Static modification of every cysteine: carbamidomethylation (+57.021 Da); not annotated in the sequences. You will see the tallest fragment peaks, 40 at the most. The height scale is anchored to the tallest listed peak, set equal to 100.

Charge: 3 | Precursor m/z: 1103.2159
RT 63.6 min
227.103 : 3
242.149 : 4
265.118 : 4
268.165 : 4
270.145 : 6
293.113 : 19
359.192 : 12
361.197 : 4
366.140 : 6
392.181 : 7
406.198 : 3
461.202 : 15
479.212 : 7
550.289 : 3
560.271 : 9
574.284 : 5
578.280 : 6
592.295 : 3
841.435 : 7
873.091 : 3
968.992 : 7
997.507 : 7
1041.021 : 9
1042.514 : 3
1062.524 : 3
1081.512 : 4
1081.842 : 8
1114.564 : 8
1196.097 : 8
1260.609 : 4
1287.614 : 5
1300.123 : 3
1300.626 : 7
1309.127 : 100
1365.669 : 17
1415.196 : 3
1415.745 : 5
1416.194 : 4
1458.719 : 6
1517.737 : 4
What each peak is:
  841.435 y16 2+
  968.992 y19 2+
  997.507 y20 2+
  1041.021 y21 2+
  1114.564 y22 2+
  1196.097 y23 2+
  1260.609 y24 2+
  1309.127 y25 2+
  1365.669 y26 2+
  1415.196 y27 2+
  1458.719 y28 2+
  293.113 b2
  392.181 b3
  479.212 b4
  578.280 b5
  1300.123 y25-H2O 2+
  1300.626 y25-NH3 2+
  461.202 b4-H2O
  560.271 b5-H2O
  1062.524 b9-H2O
  265.118 a2
  550.289 a5
  227.103 internal-PE
Peptide call: YEVSVIPEYFSGPGTPLTGNAATEEVRGNPR (high)
PTMs: none | Bond coverage: 12 of 30 | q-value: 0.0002 | Protein match: Collagen alpha-1(XII) chain (COL12A1, Q99715) | Organism: Homo sapiens | Measured neutral mass: 3306.626 Da | Stretches of unproven order: Y1-E2, P13-T15, P16-R31

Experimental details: The sample is from Homo sapiens. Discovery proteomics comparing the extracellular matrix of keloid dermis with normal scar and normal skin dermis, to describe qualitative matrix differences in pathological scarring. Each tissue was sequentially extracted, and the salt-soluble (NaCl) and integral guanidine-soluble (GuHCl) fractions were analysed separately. Sample details: material: dermis (de-epithelialized skin); extract: 0.5 M sodium chloride (loosely bound ECM fraction). Digestion: trypsin. Spectra were acquired on Q Exactive.